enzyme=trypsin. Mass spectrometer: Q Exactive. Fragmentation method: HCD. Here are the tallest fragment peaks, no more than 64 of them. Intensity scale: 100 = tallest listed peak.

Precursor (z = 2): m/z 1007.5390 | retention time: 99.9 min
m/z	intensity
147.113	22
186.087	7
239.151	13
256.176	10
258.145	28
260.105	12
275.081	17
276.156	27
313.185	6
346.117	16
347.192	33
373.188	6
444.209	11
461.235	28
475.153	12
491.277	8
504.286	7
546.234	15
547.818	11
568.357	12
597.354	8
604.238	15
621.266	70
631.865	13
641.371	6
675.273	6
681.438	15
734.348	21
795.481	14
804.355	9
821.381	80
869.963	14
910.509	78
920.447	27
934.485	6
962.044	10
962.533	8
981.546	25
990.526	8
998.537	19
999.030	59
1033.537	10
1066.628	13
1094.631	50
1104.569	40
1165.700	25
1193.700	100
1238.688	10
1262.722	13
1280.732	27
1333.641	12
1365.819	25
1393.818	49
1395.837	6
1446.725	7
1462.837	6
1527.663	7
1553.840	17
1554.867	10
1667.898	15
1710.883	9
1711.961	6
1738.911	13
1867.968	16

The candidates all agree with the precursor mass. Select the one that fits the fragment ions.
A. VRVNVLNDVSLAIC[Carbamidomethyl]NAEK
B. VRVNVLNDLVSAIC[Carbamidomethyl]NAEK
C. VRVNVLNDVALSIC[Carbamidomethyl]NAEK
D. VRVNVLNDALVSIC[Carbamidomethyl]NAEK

Answer: D, VRVNVLNDALVSIC[Carbamidomethyl]NAEK. b and y ions matched to peaks: 22 for A, 22 for B, 25 for C and 31 for D.

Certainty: 0.99
Matched peaks: y1 = 147.113, NA internal = 186.087, b2-17 = 239.151, b2 = 256.176, y2-18 = 258.145, C[Carbamidomethyl]N internal = 275.081, y2 = 276.156, VNV internal = 313.185, C[Carbamidomethyl]NA internal = 346.117, y3 = 347.192, y4-17 = 444.209, y4 = 461.235, b9^2 = 491.277, b10^2 = 547.818, b5 = 568.357, b11^2 = 597.354, y5-17 = 604.238, y5 = 621.266, b12-18^2 = 631.865, b6 = 681.438, y6 = 734.348, b7 = 795.481, y7-17 = 804.355, y7 = 821.381, b16^2 = 869.963, b8 = 910.509, y8 = 920.447, b17^2 = 934.485, b9 = 981.546, parent-18^2 = 998.537, parent-17^2 = 999.030, y9 = 1033.537, b10 = 1094.631, y10 = 1104.569, a11 = 1165.700, b11 = 1193.700, b12-18 = 1262.722, b12 = 1280.732, y12 = 1333.641, a13 = 1365.819, b13 = 1393.818, y13 = 1446.725, b14 = 1553.840, b15 = 1667.898, b16 = 1738.911, b17 = 1867.968